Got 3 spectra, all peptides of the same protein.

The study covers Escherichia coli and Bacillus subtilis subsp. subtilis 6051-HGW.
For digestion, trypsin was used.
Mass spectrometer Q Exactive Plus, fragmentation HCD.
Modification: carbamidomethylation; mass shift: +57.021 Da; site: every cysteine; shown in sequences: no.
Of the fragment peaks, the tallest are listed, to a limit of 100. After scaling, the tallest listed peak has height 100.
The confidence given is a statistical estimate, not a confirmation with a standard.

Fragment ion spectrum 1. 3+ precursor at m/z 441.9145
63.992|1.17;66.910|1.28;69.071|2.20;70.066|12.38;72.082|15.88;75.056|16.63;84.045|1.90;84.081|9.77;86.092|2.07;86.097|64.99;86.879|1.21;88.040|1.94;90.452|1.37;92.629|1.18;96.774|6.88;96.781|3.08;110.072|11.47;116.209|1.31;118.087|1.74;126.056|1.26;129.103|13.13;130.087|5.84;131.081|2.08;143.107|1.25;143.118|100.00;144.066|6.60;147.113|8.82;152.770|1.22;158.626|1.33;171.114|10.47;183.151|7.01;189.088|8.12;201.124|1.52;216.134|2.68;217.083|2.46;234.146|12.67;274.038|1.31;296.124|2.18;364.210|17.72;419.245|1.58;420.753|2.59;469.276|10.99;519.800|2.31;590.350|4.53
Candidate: GIDTPLHAATISK
Reliability: 0.99
Assignments: 143.118 = a(2); 86.097 = Imm-L/I; 364.210 = y(7)^2+; 129.103 = y(1)-H2O; 234.146 = y(2); 70.066 = Imm-P; 110.072 = Imm-H; 469.276 = y(9)^2+; 171.114 = b(2); 84.081 = Imm-K-NH3; 147.113 = y(1); 189.088 = int DT-CO; 130.087 = y(1)-NH3; 590.350 = y(6); 216.134 = y(2)-H2O; 420.753 = y(8)^2+; 217.083 = int DT; 519.800 = y(10)^2+; 88.040 = Imm-D; 201.124 = int IS

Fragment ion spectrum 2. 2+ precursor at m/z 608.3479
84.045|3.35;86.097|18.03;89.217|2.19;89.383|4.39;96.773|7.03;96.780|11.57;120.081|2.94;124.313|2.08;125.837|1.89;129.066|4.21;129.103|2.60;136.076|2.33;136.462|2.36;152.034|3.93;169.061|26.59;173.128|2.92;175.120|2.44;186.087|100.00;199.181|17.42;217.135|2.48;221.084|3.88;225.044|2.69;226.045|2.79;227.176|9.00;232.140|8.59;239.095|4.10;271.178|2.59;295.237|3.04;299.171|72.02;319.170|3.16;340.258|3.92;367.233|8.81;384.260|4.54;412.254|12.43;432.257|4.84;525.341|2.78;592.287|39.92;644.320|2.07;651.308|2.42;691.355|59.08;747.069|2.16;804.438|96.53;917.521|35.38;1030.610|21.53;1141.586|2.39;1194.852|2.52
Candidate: GQLILVCLSGR
Reliability: 0.99
Assignments: 186.087 = b(2); 804.438 = y(7); 299.171 = b(3); 691.355 = y(6); 592.287 = y(5); 917.521 = y(8); 169.061 = b(2)-NH3; 1030.610 = y(9); 86.097 = Imm-L/I; 199.181 = int LI-CO; 412.254 = b(4); 227.176 = int LI; 232.140 = y(2); 432.257 = y(4); 384.260 = a(4); 340.258 = int LIL; 84.045 = Imm-Q-NH3; 319.170 = y(3); 525.341 = b(5); 271.178 = a(3); 175.120 = y(1)

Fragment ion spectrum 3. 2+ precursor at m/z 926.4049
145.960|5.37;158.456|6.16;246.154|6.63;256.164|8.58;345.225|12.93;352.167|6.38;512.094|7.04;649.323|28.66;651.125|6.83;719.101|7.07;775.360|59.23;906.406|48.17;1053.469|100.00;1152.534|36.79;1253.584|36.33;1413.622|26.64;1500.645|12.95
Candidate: FGFSCTVFMGEEDVAR
Reliability: 0.99
Assignments: 1053.469 = y(9); 775.360 = y(7); 906.406 = y(8); 1152.534 = y(10); 1253.584 = y(11); 1413.622 = y(12); 1500.645 = y(13); 345.225 = y(3); 246.154 = y(2); 352.167 = b(3)

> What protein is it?
Tryptophan synthase beta chain (trpB, P07600, Bacillus subtilis).

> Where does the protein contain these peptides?
FGFSCTVFMGEEDVAR (129-144), GIDTPLHAATISK (263-275), GQLILVCLSGR (370-380).

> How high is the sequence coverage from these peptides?
They cover 10% of the protein, 40 of its 400 residues.